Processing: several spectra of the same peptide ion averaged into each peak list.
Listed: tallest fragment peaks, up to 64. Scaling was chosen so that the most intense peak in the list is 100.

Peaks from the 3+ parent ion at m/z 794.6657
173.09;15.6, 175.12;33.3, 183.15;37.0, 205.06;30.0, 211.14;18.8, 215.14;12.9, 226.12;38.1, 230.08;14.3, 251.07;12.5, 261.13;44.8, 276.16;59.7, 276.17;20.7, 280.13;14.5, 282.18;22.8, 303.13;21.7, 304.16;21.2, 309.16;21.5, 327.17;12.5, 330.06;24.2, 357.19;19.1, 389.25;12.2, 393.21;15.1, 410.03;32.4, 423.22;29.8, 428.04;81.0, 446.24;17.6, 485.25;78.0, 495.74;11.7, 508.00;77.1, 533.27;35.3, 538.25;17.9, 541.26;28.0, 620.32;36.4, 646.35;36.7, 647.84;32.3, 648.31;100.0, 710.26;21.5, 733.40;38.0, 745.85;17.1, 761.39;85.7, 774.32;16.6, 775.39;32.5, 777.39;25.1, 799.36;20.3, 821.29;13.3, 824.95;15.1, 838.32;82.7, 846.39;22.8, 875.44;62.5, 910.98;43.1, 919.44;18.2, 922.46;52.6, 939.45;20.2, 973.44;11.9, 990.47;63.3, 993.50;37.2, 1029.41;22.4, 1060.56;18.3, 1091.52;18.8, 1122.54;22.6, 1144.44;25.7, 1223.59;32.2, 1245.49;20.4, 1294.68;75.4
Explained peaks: [(276.16, "y2 +KE"), (423.22, "y3 +F"), (538.25, "y4 +D"), (799.36, "y6 +FN"), (1029.41, "y8 +DD"), (1144.44, "y9 +D"), (1245.49, "y10 +T"), (357.19, "b3 +RAE"), (485.25, "b4 +Q"), (648.31, "b5 +Y"), (761.39, "b6 +L"), (875.44, "b7 +N"), (990.47, "b8 +D"), (495.74, "b8^2"), (973.44, "b8-17"), (620.32, "a5"), (733.40, "a6")]
Assignment: RAEQYLNDM(ox)TDDDFNDFKE, very high
Modified residues: oxidation on M9
Formula: C100H144N26O40S
Bond coverage: 13 of 18
Protein match: Antitoxin YafN (yafN, Q47156)
Protein's organism: Escherichia coli
Order taken from the database: R1-E3, F14-N15, K18-E19

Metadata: Material from Escherichia coli was analysed. Which fragmentation method? HCD.